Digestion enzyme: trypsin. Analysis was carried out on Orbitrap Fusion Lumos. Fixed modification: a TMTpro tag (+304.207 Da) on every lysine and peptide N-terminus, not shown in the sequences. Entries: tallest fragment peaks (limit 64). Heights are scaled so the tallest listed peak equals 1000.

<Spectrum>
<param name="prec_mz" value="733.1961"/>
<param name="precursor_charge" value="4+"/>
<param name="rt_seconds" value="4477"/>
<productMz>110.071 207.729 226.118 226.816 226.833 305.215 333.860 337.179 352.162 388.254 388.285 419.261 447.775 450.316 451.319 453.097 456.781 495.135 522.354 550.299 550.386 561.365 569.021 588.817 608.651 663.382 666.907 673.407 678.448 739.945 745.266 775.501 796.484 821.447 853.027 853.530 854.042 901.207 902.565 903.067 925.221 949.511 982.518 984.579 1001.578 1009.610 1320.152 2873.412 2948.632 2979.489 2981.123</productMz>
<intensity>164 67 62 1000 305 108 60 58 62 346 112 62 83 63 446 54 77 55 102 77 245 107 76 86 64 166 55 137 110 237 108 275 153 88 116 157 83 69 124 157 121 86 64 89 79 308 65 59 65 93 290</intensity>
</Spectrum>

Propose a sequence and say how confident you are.
RKLDELDLIVVDHPQVK
Certainty: 99%

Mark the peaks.
y1 = 451.319, y4^2 = 388.254, b12^2 = 1009.610, y4 = 775.501, y2 = 550.386, b7^2 = 739.945, imm(H) = 110.071, b10^2 isotope = 903.067, b9^2 isotope = 853.530, b8^2 = 796.484, b12^3 = 673.407, b10^2 = 902.565, b9^2 = 853.027, y3 = 678.448, cleaved tag = 305.215, b4^2 = 561.365, y5^2 = 456.781, b9^3 = 569.021, int VDH = 352.162, int PQ = 226.118

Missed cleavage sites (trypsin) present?
Uncut after R1 and K2; total 2.